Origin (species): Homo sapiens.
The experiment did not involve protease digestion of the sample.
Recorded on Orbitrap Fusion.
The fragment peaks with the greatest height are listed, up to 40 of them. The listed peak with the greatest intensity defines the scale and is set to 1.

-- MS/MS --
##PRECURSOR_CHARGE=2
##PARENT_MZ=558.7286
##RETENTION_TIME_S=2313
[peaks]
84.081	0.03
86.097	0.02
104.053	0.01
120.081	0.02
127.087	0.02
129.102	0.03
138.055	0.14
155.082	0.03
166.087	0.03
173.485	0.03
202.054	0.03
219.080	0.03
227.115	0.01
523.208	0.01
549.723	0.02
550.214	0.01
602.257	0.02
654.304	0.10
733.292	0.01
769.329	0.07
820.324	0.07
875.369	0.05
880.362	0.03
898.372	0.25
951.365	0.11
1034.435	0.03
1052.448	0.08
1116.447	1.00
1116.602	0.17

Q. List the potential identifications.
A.
1. AM[+15.9949]EDSRNMF: firm, 99%

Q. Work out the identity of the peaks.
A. precursor 1116.447 | y7 898.372 | b8 951.365 | y5 654.304 | y6 769.329 | b7 820.324 | y7-H2O 880.362 | b2 219.080 | b2-CH4SO 155.082 | y1 166.087 | imm. F 120.081 | precursor-H2O++ 549.723 | precursor-NH3++ 550.214 | imm. M 104.053 | y8++ 523.208

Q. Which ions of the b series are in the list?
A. b2, b7 and b8.

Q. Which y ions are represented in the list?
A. y1, y5, y6, y7 and y8.

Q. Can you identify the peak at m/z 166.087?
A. m/z 166.087, ion y1, the last residue (F), charge 1+.